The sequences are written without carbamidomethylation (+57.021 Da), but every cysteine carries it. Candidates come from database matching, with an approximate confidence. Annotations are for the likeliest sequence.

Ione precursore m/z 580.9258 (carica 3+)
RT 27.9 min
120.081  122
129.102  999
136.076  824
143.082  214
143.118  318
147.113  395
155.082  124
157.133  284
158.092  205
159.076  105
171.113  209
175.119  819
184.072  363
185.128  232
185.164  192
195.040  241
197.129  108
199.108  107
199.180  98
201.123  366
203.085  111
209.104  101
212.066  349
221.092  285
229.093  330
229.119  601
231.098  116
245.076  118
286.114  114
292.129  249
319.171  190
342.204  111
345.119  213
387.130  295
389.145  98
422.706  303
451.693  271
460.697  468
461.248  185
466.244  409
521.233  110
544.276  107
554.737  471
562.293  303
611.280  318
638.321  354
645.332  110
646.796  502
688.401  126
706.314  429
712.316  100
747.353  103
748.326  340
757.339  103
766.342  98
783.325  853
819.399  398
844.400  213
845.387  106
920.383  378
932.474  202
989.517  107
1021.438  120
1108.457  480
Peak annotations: y1 175.119 | y3 466.244 | y6 783.325 | y7 920.383 | y7^2 460.697 | y8 1021.438 | y9 1108.457 | y9^2 554.737 | y10^2 611.280 | y11^2 646.796 | b2 229.093 | b3 286.114 | y1-NH3 158.092 | y7-H2O^2 451.693 | y13-NH3^2 748.326 | b2-NH3 212.066 | internal AI-CO 157.133 | internal AI 185.128 | internal IS 201.123 | internal GY 221.092 | internal QY 292.129 | Y immonium 136.076
Best match: NNGYAISTHSDDQYR
Certainty: confident, 99%
Mods: none
Formula: C72H105N23O28
Theoretical neutral mass: 1739.7499 Da
Mass error: +3.2 ppm
Matched intensity: 49%
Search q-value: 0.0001
Protein: 2-oxoisovalerate dehydrogenase subunit alpha (PANT1444_LOCUS19062, A0A7S0I0S7)
Residues: 134-148
Taxon: Phaeocystis antarctica
Neutral mass: 1739.756 Da
Order taken from the database: S10-D12, Q13-Y14

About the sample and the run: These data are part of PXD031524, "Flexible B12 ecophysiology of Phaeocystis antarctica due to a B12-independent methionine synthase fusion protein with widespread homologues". Organism of origin: Phaeocystis antarctica. Tryptic digests of culture proteins; trap and C18 reverse-phase nano-LC (140 min gradient) on a Q Exactive Orbitrap, data-dependent top-10 MS2, label-free. Digestion: trypsin. Instrument of acquisition: Q Exactive.